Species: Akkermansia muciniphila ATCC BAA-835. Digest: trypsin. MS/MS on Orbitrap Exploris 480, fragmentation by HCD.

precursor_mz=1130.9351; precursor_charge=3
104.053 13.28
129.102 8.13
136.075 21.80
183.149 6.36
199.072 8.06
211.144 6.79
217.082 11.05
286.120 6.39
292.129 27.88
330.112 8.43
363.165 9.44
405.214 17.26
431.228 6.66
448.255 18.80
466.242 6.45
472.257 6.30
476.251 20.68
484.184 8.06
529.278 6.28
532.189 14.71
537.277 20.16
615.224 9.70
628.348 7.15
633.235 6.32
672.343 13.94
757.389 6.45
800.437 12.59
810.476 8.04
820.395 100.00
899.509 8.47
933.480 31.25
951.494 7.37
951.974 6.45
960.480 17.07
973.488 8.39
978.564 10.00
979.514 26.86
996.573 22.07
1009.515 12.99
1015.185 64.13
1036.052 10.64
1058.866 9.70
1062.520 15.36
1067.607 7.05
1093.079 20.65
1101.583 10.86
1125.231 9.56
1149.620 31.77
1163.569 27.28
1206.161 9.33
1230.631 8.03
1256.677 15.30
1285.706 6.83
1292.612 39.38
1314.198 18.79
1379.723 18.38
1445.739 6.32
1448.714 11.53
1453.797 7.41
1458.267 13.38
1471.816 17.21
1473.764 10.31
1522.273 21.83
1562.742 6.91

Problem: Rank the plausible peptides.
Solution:
* GAYLAPTDALKLASVPLFNGVETELPADASFGR (90%)

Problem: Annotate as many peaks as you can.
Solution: 820.40 -> y8 | 1292.61 -> y12 | 933.48 -> y9 | 292.13 -> b3 | 1163.57 -> y11 | 136.08 -> immonium Y | 476.25 -> b5 | 537.28 -> y5 | 448.26 -> a5 | 405.21 -> b4 | 1471.82 -> b15 | 960.48 -> y18^2+ | 1062.52 -> y10 | 1458.27 -> y28^2+ | 1448.71 -> y14 | 1101.58 -> b11 | 363.17 -> internal ASFG | 1453.80 -> b15-H2O | 628.35 -> internal PLFNGV | 1562.74 -> y15 | 1285.71 -> b13 | 211.14 -> internal PL | 951.97 -> y18-NH3^2+ | 466.24 -> y4 | 183.15 -> internal PL-CO | 472.26 -> internal PLFN | 529.28 -> internal PLFNG
Probable second peptide in the scan: ESMPGMMDTILNLGLNEKSVEAMVKATNNPR, charge 3, m/z 1130.89; its peaks: 217.08 -> b2 | 633.24 -> b6 | 672.34 -> y6 | 800.44 -> y7 | 899.51 -> y8 | 1230.63 -> y11